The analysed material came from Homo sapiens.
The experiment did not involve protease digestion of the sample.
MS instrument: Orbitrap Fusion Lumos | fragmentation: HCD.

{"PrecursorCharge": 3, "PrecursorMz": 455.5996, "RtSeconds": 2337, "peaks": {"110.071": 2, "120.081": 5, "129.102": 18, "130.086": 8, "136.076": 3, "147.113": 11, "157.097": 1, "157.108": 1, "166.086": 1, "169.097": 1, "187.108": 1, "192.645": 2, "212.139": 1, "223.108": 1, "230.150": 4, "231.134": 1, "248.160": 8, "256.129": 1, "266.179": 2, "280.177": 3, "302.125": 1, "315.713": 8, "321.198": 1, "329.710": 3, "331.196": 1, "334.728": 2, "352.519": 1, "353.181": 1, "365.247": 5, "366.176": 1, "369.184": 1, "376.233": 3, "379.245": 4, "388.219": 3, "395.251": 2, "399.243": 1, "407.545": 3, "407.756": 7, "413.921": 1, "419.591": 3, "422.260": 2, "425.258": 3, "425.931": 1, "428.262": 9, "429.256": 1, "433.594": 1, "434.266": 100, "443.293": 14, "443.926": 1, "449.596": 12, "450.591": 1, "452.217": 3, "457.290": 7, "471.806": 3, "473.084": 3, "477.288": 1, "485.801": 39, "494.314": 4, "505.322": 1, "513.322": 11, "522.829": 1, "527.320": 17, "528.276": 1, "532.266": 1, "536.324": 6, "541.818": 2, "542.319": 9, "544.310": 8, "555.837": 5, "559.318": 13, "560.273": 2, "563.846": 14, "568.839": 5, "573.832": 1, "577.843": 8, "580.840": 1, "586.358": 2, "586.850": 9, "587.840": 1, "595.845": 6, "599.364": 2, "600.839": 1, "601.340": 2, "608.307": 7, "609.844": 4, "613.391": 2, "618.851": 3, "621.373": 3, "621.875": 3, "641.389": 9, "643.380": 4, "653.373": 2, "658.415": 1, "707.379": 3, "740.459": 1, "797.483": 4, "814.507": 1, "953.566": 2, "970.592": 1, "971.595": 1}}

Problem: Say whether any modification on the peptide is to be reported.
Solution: Yes, it bears oxidation on M10.

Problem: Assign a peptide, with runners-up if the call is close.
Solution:
#1 RRVFVVGVGM[+15.9949]TK	confident

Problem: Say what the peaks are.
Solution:
mz,ion
434.266,precursor-CH4SO+++
485.801,b9++
129.102,y1-H2O
559.318,b10++
449.596,precursor-H2O+++
147.113,y1
641.389,b5-NH3
542.319,b4-NH3
544.310,y6-CH4SO
248.160,y2
130.086,y1-NH3
457.290,b8++
407.756,b7++
608.307,y6
595.845,y11-H2O++
120.081,imm(F)
797.483,b7-NH3
230.150,y2-H2O
643.380,y7-CH4SO
609.844,b11++
379.245,b6++
707.379,y7
388.219,y4-CH4SO
329.710,b5++
280.177,b4++
452.217,y4
395.251,b3-NH3
953.566,b9-NH3
601.340,b11-H2O++ isotope
157.108,b2++
658.415,b5
600.839,b11-H2O++
814.507,b7
971.595,b9 isotope
740.459,b6-NH3
399.243,b7-NH3++
331.196,y3-CH4SO
970.592,b9
321.198,b5-NH3++
231.134,y2-NH3
477.288,b9-NH3++